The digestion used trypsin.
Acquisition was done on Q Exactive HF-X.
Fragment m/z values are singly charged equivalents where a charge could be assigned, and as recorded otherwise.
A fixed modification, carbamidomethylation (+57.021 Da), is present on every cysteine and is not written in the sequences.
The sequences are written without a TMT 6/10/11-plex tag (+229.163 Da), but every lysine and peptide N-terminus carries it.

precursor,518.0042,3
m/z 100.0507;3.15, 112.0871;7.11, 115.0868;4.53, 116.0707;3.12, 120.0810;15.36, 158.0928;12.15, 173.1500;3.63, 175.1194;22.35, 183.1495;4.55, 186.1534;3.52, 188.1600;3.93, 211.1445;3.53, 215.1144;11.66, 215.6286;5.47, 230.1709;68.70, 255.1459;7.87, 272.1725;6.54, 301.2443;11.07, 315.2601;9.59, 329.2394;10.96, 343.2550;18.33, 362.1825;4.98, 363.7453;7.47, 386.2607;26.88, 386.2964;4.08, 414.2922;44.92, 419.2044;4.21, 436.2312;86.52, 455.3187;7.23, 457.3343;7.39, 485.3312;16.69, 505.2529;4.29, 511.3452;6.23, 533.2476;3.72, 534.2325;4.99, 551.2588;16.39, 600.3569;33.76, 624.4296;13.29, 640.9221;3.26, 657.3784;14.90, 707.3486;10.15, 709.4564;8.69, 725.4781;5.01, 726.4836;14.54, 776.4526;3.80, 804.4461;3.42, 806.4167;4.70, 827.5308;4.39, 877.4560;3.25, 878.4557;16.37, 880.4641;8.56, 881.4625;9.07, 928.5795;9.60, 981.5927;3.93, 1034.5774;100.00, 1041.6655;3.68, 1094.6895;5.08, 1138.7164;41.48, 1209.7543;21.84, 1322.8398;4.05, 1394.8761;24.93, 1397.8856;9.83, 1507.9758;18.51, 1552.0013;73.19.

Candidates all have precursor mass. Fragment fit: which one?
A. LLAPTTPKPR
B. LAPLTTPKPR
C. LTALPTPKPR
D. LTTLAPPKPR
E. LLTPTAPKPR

B, LAPLTTPKPR. The counts of b and y ions that match are 11 for A, 15 for B, 9 for C, 7 for D and 7 for E.

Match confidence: firm
What each peak is: immonium R-NH3 at 112.09, y1-NH3 at 158.09, y1 at 175.12, tag ion at 230.17, y2-NH3 at 255.15, y2 at 272.17, a1 at 315.26, b1 at 343.26, y4++ at 363.75, a2 at 386.30, b2 at 414.29, b3 at 511.35, b4 at 624.43, b8++ at 640.92, y4-NH3 at 709.46, b5 at 725.48, y4 at 726.48, y5 at 827.53, y6 at 928.58, y7 at 1041.67, y8 at 1138.72, y9 at 1209.75, precursor at 1552.00